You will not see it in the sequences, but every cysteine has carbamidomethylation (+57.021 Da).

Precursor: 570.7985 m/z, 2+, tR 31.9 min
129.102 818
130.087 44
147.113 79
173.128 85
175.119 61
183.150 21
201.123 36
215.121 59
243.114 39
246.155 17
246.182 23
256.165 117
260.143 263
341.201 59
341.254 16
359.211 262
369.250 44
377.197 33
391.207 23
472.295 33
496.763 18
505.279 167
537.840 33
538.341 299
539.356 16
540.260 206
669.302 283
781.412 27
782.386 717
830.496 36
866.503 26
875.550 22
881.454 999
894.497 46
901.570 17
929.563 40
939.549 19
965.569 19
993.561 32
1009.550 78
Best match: MKVLEYMAR
Match probability: 0.99
Close rivals: n/a
PTMs: none; Formula: C50H85N13O13S2; Error: -0.6 ppm; Measured neutral mass: 1139.582 Da
Labelled peaks: 175.119 (y1), 243.114 (b2-NH3), 246.155 (y2), 260.143 (b2), 341.201 (b3-H2O), 341.254 (int KVL), 359.211 (b3), 377.197 (y3), 472.295 (b4), 496.763 (y8-NH3++), 505.279 (y8++), 540.260 (y4), 669.302 (y5), 782.386 (y6), 881.454 (y7), 1009.550 (y8)

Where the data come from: Conditions of this sample: run type: standard. Precursors were fragmented using HCD. Origin: chemical peptide synthesis.